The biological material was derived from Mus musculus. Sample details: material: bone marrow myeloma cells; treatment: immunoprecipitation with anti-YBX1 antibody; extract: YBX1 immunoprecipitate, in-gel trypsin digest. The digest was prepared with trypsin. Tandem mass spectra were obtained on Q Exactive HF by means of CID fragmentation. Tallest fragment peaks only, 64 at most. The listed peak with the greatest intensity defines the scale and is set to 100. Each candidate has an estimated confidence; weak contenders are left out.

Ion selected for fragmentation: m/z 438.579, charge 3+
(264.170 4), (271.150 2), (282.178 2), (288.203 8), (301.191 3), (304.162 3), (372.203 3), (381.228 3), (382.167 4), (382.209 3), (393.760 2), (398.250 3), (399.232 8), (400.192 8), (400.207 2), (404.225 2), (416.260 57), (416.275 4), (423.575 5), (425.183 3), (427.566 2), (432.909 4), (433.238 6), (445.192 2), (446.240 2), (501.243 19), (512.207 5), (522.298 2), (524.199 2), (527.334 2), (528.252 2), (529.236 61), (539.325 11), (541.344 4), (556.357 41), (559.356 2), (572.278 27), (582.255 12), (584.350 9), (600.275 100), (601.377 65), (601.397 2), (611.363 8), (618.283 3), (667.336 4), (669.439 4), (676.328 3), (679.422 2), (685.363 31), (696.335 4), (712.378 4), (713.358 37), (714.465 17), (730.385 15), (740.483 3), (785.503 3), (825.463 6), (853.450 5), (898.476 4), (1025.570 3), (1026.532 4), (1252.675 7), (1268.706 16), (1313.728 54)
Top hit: NREEAIK(cam)QLR (90%)
Chemical formula: C54H96N20O18; Monoisotopic mass: 1312.7211 Da; Share of listed intensity explained: 74%; Backbone bonds with an ion: 7 of 9; Measured neutral mass: 1312.715 Da; Residues the ladder does not order: N1-R2, L9-R10
Ion assignments: {"b(5)": 600.275, "y(4)": 601.377, "b(4)": 529.236, "y(3)": 416.260, "parent": 1313.728, "b(6)": 713.358, "a(6)": 685.363, "a(5)": 572.278, "a(4)": 501.243, "y(5)": 714.465, "b(5)-H2O": 582.255, "y(4)-NH3": 584.350, "y(2)": 288.203, "b(3)": 400.192, "y(3)-NH3": 399.232, "b(4)-NH3": 512.207, "b(6)-NH3": 696.335, "parent-NH3^3": 432.909, "b(7)": 898.476, "b(8)": 1026.532, "y(4)^2": 301.191, "y(8)-H2O": 1025.570, "a(3)": 372.203, "y(3)-H2O": 398.250, "y(6)": 785.503, "y(8)^2": 522.298, "b(2)": 271.150}